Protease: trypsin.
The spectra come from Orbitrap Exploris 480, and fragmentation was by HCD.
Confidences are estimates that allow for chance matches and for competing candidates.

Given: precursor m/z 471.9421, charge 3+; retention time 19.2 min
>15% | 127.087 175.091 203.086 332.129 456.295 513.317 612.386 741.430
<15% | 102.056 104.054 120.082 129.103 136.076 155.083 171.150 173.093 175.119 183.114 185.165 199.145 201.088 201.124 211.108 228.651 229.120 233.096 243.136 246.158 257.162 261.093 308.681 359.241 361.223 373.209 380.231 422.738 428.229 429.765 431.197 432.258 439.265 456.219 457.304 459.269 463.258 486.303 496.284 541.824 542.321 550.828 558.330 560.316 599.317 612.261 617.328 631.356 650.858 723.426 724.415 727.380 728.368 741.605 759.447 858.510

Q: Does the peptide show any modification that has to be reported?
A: No, none to report.

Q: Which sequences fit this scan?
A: EALEIVKAQASVR (prob. 0.99)

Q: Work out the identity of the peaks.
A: 175.119: y1+ +R, 361.223: y3+ +SV, 432.258: y4+ +A, 560.316: y5+ +Q, 631.356: y6+ +A, 759.447: y7+ +K, 380.231: y7++, 858.510: y8+ +V, 429.765: y8++, 486.303: y9++ +I, 550.828: y10++ +E, 201.088: b2+ +EA, 257.162: y2-NH3+, 741.430: y7-H2O+, 541.824: y10-H2O++, 542.321: y10-NH3++, 102.056: a1+, 173.093: a2+
Likely co-fragmented peptide: AMEVGPLAR/2 at m/z 472.26, with 203.086: b2+, 246.158: y2+, 332.129: b3+, 359.241: y3+, 431.197: b4+, 456.295: y4+, 513.317: y5+, 612.386: y6+